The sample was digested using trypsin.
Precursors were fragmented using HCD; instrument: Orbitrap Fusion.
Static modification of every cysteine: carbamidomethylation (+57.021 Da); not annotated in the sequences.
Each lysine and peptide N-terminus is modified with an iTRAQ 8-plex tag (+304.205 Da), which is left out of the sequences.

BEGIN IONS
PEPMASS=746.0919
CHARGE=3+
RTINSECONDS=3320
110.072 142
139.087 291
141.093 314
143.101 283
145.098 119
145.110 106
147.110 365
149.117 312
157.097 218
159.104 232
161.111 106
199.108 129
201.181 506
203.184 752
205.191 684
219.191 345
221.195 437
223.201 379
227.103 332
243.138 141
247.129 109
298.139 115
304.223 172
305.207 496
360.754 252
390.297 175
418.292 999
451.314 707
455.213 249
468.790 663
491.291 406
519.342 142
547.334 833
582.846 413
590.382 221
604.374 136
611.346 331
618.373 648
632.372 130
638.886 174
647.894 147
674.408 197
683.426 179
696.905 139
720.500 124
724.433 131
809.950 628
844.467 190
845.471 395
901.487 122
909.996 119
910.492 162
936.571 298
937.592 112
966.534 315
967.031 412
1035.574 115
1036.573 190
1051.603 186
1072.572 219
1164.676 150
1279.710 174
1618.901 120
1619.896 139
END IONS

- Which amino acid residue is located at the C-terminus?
  Lysine (K)

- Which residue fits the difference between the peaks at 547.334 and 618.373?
  The gap comes to 71.039. The residue that fits is alanine (A), residue mass 71.037.

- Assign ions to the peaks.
  451.314 y1 +K | 720.500 y3 +LR | 360.754 y3²⁺ | 936.571 y5 +SE | 468.790 y5²⁺ | 1051.603 y6 +D | 1164.676 y7 +L | 582.846 y7²⁺ | 1279.710 y8 +D | 696.905 y9²⁺ +L | 1618.901 y11 +PE | 809.950 y11²⁺ | 845.471 y12²⁺ +A | 909.996 y13²⁺ +E | 418.292 b1 +L | 547.334 b2 +E | 618.373 b3 +A | 844.467 b5 +PE | 1072.572 b7 +LD | 901.487 y13-NH3²⁺ | 390.297 a1 | 519.342 a2 | 590.382 a3 | 199.108 internal PE-CO | 227.103 internal PE | 298.139 internal EAP | 455.213 internal PELD | 910.492 y13²⁺ M+1 | 1619.896 y11 M+1

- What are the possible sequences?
  LEAPELDLDSELRK, very high

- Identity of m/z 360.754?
  m/z 360.754 is labelled y3²⁺, which refers to the last 3 residues (LRK), charge 2+.